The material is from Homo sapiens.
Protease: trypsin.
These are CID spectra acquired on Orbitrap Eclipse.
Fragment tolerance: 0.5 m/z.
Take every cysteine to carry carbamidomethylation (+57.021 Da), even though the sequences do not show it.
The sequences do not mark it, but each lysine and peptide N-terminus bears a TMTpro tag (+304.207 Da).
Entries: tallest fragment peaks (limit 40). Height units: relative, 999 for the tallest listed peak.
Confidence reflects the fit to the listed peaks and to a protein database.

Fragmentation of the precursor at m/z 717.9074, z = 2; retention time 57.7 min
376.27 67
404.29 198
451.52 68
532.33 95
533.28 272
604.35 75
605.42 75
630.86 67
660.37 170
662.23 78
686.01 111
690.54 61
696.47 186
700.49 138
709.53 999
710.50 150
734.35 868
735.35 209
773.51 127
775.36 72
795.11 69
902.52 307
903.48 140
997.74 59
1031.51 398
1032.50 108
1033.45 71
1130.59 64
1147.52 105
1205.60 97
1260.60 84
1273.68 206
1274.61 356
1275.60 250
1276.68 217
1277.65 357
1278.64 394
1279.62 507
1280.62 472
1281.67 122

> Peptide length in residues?
9 residues.

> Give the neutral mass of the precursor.
The expression (m/z − 1.00728) × 2 evaluates to 1433.800 Da.

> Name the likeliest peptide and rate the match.
VQQLEMNLR 99%

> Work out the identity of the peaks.
376.27 = a1, 404.29 = b1, 532.33 = b2, 533.28 = y4, 660.37 = b3, 662.23 = y5, 773.51 = b4, 775.36 = y6, 902.52 = b5, 903.48 = y7, 1031.51 = y8, 1032.50 = y8 iso1, 1130.59 = b7-NH3, 1147.52 = b7, 1260.60 = b8

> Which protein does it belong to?
Ras-related GTP-binding protein A (RRAGA, Q7L523), residues 184 to 192; number of other genes with the same peptide: 1.

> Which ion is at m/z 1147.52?
Ion b7 is the peak at m/z 1147.52: the first 7 residues (VQQLEMN), charge 1+.

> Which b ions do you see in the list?
b1, b2, b3, b4, b5, b7 and b8.